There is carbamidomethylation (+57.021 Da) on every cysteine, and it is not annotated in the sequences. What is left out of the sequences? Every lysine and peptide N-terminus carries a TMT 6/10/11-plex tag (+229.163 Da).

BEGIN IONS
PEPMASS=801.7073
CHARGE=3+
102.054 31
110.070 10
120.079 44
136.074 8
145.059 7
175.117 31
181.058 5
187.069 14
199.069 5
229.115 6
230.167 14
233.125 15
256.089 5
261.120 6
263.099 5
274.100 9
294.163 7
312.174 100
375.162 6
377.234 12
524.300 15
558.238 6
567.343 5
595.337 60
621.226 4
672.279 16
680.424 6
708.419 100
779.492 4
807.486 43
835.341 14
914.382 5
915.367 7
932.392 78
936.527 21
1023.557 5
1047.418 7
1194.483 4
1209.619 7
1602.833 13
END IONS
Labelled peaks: y_1 175.12, y_2 312.17, y_4 558.24, y_5 672.28, y_6 835.34, y_7 932.39, y_8 1047.42, y_9 1194.48, b_1 377.23, b_2 524.30, b_3 595.34, b_4 708.42, b_5 807.49, b_6 936.53, b_7 1023.56, b_9 1209.62, y_2-H2O 294.16, y_7-H2O 914.38, y_7-NH3 915.37, a_3 567.34, a_4 680.42, a_5 779.49, internal SG 145.06, internal GE 187.07, internal VE 229.12, internal PY-CO 233.13, internal ESG-H2O 256.09, internal PY 261.12, internal FD 263.10, internal ESG 274.10, internal PYN 375.16, internal PYNMD 621.23, immonium E 102.05, immonium H 110.07, immonium F 120.08, immonium Y 136.07, cleaved tag 230.17
First choice: FFALVESGEFDPYNMDHR
Probability: 99%
Other candidates: none in contention
Mods: only the fixed ones
Molecular formula: C107[13C]4H156N25[15N]O32S
Calculated mass: 2402.1204 Da
Explained intensity: 97%
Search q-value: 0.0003
Protein match: Phosphodiesterase (NEMVEDRAFT_v1g183341, A7RY89)
Position in protein: 596-613
Species: Nematostella vectensis
Precursor neutral mass: 2402.100 Da

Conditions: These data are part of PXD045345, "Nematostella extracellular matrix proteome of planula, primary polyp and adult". Sample source (organism): Nematostella vectensis. Conditions of this sample: material: decellularized mesoglea (extracellular matrix). Protease for the digest: trypsin. Source instrument: Q Exactive.